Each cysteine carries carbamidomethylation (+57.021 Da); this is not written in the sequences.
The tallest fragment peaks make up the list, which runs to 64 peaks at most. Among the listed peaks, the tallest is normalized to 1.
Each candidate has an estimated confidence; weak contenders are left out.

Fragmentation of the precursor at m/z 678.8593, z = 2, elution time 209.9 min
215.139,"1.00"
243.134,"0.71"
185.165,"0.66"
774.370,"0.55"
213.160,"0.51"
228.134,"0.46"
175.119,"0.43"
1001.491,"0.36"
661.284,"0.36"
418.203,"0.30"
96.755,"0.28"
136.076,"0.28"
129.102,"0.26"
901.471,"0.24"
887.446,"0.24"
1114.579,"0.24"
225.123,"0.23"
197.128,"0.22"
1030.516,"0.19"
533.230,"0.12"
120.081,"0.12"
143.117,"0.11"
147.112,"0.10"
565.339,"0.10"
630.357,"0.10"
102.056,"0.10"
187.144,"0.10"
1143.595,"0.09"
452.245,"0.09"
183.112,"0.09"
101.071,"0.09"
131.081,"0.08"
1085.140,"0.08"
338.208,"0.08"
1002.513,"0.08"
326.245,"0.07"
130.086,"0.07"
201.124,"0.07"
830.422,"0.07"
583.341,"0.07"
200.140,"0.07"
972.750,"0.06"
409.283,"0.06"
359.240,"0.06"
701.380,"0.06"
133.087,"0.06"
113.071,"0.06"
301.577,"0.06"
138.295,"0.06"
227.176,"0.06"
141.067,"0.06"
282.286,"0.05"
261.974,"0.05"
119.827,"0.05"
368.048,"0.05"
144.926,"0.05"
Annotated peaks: y1 at 175.119, y3 at 418.203, y4 at 533.230, y5 at 661.284, y6 at 774.370, y7 at 887.446, y8 at 1001.491, y9 at 1114.579, b2 at 243.134, b5 at 583.341, b2-H2O at 225.123, b3-H2O at 338.208, b4-H2O at 452.245, b5-H2O at 565.339, a1 at 102.056, a2 at 215.139, internal IN-CO at 200.140, internal II at 227.176, internal IN at 228.134, Imm-Q at 101.071
Possible peptides:
1. EIINLLQDNER - 99%
Molecular formula: C57H97N17O21
Theoretical neutral mass: 1355.7045 Da
Intensity explained: 55%
Bond coverage: 8 of 10
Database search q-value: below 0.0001
Order not shown by the fragments: E1-I2, N9-E10
Probable co-eluting peptide: VILEAEAAAEAIR/2 at m/z 678.38, with b2 at 213.160, y3 at 359.240, y6 at 630.357, y9 at 901.471, y10 at 1030.516, y11 at 1143.595

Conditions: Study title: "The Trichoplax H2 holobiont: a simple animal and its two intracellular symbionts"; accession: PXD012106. The origin of the sample is Trichoplax sp. H2. Experimental condition: material: whole animals. Peptides were generated by digestion with trypsin. Fragmentation was carried out by HCD, with Q Exactive as the instrument.